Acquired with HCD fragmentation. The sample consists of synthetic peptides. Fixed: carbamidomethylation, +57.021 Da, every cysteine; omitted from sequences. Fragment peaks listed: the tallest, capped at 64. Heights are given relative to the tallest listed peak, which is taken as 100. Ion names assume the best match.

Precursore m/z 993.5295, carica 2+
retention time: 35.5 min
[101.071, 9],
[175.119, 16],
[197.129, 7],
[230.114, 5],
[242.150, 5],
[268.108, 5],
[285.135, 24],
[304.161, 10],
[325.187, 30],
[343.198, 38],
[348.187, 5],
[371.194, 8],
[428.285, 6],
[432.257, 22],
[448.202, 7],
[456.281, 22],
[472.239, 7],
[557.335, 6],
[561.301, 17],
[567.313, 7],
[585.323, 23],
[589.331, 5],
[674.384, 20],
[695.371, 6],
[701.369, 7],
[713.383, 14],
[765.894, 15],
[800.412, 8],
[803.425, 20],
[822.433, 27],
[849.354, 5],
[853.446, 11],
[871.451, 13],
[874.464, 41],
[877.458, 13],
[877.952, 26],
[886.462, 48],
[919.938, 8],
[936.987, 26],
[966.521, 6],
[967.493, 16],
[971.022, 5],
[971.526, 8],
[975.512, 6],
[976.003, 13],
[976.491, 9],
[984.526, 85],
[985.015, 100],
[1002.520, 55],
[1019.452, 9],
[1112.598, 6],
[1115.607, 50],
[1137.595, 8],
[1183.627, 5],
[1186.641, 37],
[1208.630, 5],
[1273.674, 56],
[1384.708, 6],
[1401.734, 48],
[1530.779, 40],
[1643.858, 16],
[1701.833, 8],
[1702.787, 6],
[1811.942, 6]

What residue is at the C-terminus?
R = arginine.

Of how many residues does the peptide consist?
Residues: 17.

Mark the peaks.
y1 +R 175.119, y2 +E 304.161, y3 +K 432.257, y4 +E 561.301, y5 +L 674.384, y6 +E 803.425, y7 +A 874.464, y8 +Q 1002.520, y9 +L 1115.607, y10 +A 1186.641, y11 +S 1273.674, y12 +Q 1401.734, y12++ 701.369, y13 +E 1530.779, y13++ 765.894, y14 +L 1643.858, y14++ 822.433, y15++ +Q 886.462, y16++ +T 936.987, b3 +LTQ 343.198, b4 +L 456.281, b5 +E 585.323, b6 +Q 713.383, b7 +S 800.412, b8 +A 871.451, b10 +LQ 1112.598, b11 +A 1183.627, b16 1811.942, y12-NH3 1384.708, y15-H2O++ 877.458, y15-NH3++ 877.952, b2-H2O 197.129, b3-H2O 325.187, b5-H2O 567.313, b6-H2O 695.371, b8-H2O 853.446, b9-H2O 966.521, a4 428.285, precursor-NH3++ 985.015, internal-TQ 230.114, internal-QL 242.150, internal-QLE 371.194, internal-TQLE 472.239, immonium Q 101.071

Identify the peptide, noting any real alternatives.
LTQLEQSALQAELEKER
Conf.: 99%
Probable second peptide in the scan: FHYDNTAGISQYLQNSK, charge 2, m/z 993.47; its peaks: b2 285.135, y3 348.187, y5 589.331, b7 849.354, b9 1019.452, y10 1137.595, y11 1208.630